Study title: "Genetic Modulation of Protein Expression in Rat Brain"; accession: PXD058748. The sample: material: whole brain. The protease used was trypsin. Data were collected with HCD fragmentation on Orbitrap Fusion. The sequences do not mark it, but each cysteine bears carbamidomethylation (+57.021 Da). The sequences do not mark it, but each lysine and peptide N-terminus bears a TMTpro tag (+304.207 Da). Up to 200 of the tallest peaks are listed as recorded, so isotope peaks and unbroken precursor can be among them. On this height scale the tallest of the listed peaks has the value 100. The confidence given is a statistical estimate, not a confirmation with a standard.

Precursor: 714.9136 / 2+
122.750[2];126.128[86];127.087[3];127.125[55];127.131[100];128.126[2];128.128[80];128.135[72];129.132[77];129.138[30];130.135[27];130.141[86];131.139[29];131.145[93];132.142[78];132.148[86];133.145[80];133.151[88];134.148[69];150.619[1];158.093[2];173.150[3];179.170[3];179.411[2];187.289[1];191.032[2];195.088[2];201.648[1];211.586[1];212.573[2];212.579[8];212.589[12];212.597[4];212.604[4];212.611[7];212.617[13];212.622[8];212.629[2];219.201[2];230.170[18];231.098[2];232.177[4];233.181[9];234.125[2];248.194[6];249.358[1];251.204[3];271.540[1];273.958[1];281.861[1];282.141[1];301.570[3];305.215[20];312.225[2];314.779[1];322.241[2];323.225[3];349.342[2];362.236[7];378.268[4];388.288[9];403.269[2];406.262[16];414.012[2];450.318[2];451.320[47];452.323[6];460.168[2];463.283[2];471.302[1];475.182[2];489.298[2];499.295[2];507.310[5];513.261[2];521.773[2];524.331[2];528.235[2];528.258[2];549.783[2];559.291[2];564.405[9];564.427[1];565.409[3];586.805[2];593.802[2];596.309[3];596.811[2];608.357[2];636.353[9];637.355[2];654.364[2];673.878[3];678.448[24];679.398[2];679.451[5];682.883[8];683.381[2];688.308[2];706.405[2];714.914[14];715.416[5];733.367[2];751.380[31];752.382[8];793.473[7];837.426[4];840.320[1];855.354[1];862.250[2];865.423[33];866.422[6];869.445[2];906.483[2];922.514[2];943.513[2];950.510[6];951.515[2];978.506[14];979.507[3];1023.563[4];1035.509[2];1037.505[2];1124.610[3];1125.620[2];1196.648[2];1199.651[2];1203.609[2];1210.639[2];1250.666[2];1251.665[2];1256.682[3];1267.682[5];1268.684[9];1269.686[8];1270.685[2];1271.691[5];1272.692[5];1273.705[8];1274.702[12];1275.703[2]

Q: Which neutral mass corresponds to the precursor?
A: Multiplying (m/z − 1.00728) by 2 gives a neutral mass of 1427.813 Da.

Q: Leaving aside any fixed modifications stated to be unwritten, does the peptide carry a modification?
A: No modification to report.

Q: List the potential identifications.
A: TTEDNIK [99%]

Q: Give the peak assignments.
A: tag reporter 126.128, tag reporter 127.125, tag reporter 127.131, tag reporter 128.126, tag reporter 128.128, tag reporter 128.135, tag reporter 129.132, tag reporter 129.138, tag reporter 130.135, tag reporter 130.141, tag reporter 131.139, tag reporter 131.145, tag reporter 132.142, tag reporter 132.148, tag reporter 133.145, tag reporter 133.151, tag reporter 134.148, int TE 231.098, whole tag 305.215, a1 378.268, b1 406.262, y1 451.320, y1 M+1 452.323, int TEDN 460.168, b2-H2O 489.298, b2 507.310, y2 564.405, y2 M+1 565.409, a3 608.357, b3 636.353, b3 M+1 637.355, y3 678.448, y3 M+1 679.451, prec-NH3++ 706.405, prec++ 714.914, prec++ M+1 715.416, b4-H2O 733.367, b4 751.380, b4 M+1 752.382, y4 793.473, a5 837.426, b5 865.423, b5 M+1 866.422, y5 922.514, a6 950.510, a6 M+1 951.515, b6 978.506, b6 M+1 979.507, y6 1023.563

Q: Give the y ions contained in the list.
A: y1, y2, y3, y4, y5 and y6.

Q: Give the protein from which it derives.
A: Hsc70-interacting protein (St13, P50503), residues 63 to 69; it is shared, with other genes numbering 1.

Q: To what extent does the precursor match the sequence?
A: Compared with the calculated m/z (714.9131), the error amounts to +0.7 ppm.